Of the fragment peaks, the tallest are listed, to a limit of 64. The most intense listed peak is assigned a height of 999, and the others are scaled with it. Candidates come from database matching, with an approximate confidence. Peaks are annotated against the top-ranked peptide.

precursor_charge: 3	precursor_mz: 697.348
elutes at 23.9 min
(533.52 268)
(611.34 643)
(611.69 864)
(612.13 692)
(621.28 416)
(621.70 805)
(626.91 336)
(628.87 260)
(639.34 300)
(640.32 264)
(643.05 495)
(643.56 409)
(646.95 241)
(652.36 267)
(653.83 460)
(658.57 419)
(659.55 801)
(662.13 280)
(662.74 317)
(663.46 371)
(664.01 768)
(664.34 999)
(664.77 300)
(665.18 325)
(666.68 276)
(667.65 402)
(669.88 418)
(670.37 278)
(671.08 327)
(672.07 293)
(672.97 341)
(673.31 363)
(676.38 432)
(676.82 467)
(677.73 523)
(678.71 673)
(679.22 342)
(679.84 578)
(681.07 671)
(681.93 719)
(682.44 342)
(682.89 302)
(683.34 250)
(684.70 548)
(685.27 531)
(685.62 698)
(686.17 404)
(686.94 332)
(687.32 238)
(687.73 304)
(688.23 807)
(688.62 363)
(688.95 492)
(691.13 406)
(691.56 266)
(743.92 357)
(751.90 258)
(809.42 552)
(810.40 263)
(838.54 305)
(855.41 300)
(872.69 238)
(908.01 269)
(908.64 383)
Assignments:
m/z 621.28: b6
m/z 663.46: b13^2
m/z 872.69: b17^2
Plausible peptides: {"LPHSGEAQLSGTM[Oxidation]AM[Oxidation]TVVTK": "tentative, 60%", "other": "tentative, 40%"}
Precursor neutral mass: 2089.022 Da

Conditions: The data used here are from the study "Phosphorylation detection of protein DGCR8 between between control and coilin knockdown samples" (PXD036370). organism=Homo sapiens. Sample details: material: DGCR8 protein gel band; genotype: control; extract: in-gel tryptic digest. Digestion: trypsin. The instrument in this experiment was Orbitrap Fusion; ions were fragmented by CID. Low-resolution MS/MS; allow 0.5 m/z on fragment masses.